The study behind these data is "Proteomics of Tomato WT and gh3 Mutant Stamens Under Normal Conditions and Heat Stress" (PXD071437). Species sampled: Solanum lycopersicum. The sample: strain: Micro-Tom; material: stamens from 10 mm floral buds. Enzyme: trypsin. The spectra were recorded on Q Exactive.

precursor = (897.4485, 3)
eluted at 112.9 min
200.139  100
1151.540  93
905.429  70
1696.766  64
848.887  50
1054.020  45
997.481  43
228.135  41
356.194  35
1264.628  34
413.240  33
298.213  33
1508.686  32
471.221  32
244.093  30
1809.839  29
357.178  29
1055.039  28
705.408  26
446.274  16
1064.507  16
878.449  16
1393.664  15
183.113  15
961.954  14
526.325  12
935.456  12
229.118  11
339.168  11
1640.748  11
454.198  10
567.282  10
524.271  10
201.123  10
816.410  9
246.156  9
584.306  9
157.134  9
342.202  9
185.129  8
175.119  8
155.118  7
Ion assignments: 175.119 (y1 +R) | 246.156 (y2 +A) | 446.274 (y4 +TV) | 705.408 (y6 +KM) | 935.456 (y8 +DD) | 1064.507 (y9 +E) | 1151.540 (y10 +S) | 1264.628 (y11 +L) | 1393.664 (y12 +E) | 1508.686 (y13 +D) | 1696.766 (y15 +GM) | 848.887 (y15++) | 1809.839 (y16 +L) | 905.429 (y16++) | 961.954 (y17++ +I) | 997.481 (y18++ +A) | 1054.020 (y19++ +I) | 228.135 (b2 +NL) | 356.194 (b3 +Q) | 471.221 (b4 +D) | 584.306 (b5 +I) | 339.168 (b3-NH3) | 454.198 (b4-NH3) | 567.282 (b5-NH3) | 200.139 (a2) | 157.134 (IA-CO internal) | 183.113 (LS-H2O internal) | 185.129 (IA internal) | 201.123 (LS internal) | 229.118 (DI internal) | 244.093 (QD internal) | 298.213 (IIA internal) | 342.202 (DII internal) | 357.178 (LQD internal) | 413.240 (DIIA internal)
Candidates, best first:
  NLQDIIAILGMDELSEDDKMTVAR [99%]
Modified residues: none
Elemental formula: C113H192N30O41S2
Error: -2.5 ppm
Cleavages seen: 18 of 23
Neutral mass: 2689.324 Da
Order taken from the database: N1-L2, G10-M11, K19-M20, T21-V22